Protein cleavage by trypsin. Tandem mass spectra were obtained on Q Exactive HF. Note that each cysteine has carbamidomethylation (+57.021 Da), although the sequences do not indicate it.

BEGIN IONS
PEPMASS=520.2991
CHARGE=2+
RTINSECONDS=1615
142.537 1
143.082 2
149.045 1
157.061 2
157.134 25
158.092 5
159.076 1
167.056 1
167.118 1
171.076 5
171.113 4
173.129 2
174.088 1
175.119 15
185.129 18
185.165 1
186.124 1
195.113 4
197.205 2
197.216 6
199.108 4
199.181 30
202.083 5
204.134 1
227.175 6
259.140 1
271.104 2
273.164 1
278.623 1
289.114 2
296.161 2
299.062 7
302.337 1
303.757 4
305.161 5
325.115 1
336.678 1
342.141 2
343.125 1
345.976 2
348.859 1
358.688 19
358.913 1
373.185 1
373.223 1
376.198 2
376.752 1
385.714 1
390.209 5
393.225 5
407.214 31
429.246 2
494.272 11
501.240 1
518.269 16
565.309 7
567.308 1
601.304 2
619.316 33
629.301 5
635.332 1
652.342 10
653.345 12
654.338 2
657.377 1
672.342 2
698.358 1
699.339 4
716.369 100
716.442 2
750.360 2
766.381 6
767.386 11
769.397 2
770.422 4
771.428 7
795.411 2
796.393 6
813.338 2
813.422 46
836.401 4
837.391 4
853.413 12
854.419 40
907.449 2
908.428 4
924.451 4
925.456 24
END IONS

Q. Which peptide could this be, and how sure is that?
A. LLPPTQNTR (confident)

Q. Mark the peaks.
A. 175.119: y1, 390.209: y3, 518.269: y4, 619.316: y5, 716.369: y6, 358.688: y6²⁺, 813.422: y7, 407.214: y7²⁺, 227.175: b2, 158.092: y1-NH3, 259.140: y2-NH3, 373.185: y3-NH3, 501.240: y4-NH3, 601.304: y5-H2O, 698.358: y6-H2O, 699.339: y6-NH3, 795.411: y7-H2O, 796.393: y7-NH3, 199.181: a2, 167.118: int PP-CO, 171.113: int PT-CO, 195.113: int PP, 199.108: int PT, 296.161: int PPT
Probable co-eluting peptide: IASNSATAFR/2 at m/z 519.27, with 185.129: b2, 393.225: y3, 494.272: y4, 565.309: y5, 652.342: y6, 766.381: y7, 853.413: y8, 924.451: y9